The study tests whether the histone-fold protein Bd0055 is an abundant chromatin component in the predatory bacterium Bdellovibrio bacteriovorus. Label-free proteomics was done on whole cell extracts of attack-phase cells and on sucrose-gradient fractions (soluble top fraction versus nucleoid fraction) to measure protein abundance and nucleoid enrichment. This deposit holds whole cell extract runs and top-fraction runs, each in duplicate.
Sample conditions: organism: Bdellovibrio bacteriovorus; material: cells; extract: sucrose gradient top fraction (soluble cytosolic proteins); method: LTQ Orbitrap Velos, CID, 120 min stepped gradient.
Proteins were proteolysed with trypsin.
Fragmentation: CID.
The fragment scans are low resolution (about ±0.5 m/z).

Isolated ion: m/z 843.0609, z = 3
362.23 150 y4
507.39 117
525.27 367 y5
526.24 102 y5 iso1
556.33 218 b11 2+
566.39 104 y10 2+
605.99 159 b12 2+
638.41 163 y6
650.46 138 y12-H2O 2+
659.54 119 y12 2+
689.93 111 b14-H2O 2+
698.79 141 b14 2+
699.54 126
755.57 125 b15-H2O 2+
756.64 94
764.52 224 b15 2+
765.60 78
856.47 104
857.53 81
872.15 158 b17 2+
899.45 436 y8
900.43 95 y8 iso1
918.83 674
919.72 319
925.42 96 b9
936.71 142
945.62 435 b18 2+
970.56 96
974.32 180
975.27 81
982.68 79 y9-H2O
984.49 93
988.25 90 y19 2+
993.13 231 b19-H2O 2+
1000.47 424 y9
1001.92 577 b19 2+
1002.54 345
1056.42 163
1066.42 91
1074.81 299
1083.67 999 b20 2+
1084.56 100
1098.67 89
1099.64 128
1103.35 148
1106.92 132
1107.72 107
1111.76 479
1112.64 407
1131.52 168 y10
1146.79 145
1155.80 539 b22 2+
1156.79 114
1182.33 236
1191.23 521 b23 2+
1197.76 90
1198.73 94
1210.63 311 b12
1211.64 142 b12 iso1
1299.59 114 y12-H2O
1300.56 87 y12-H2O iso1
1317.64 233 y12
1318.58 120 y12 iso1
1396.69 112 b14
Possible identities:
1. HTSINGEVSDAVGEMTNM(ox)IYGSAK (0.90)
Calculated mass: 2526.1367 Da
Precursor error: +9.6 ppm
Backbone bonds with an ion: 13 of 23
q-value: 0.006
Protein: Putative chemotaxis protein CheX (cheX, Q6MM24)
Organism: Bdellovibrio bacteriovorus
Residues the ladder does not order: H1-N5, G6-S9, D10-A11, G13-E14, G21-S22